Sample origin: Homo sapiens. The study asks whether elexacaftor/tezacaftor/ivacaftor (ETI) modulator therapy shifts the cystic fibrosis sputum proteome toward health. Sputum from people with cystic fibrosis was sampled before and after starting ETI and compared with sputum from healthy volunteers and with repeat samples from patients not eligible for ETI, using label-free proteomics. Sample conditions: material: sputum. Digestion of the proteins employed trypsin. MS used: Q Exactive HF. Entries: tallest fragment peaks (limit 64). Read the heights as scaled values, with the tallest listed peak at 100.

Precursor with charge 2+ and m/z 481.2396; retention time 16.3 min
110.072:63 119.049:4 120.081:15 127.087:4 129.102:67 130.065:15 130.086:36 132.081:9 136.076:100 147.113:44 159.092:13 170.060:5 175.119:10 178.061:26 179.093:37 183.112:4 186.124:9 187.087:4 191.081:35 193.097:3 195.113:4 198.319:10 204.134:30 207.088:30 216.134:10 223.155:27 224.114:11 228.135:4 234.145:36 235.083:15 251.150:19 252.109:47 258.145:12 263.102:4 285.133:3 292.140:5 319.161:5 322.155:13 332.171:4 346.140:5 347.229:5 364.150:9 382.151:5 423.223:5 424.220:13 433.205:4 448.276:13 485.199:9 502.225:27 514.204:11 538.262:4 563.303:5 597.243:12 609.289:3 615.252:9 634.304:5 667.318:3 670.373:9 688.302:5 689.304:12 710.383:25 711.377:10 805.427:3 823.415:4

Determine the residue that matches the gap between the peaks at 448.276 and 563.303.
Between the peaks lies a gap of 115.027, matching aspartate (D), for which the residue mass is 115.027.

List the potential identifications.
[+57.0215]-GHFDTLSK (prob. 85%)

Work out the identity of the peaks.
imm(H) = 110.072 | imm(F) = 120.081 | y1-H2O+ = 129.102 | y1-NH3+ = 130.086 | y1+ = 147.113 | y2-H2O+ = 216.134 | a2+ = 224.114 | y2+ = 234.145 | b2+ = 252.109 | internal-FDT-H2O = 346.140 | y3+ = 347.229 | internal-FDT = 364.150 | y7++ = 424.220 | y4+ = 448.276 | b4+ = 514.204 | y5+ = 563.303 | b5-H2O+ = 597.243 | b5+ = 615.252

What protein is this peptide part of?
Protein S100-A12 (S100A12, P80511), residues 23 to 30.

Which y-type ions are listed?
y1, y2, y3, y4, y5 and y7.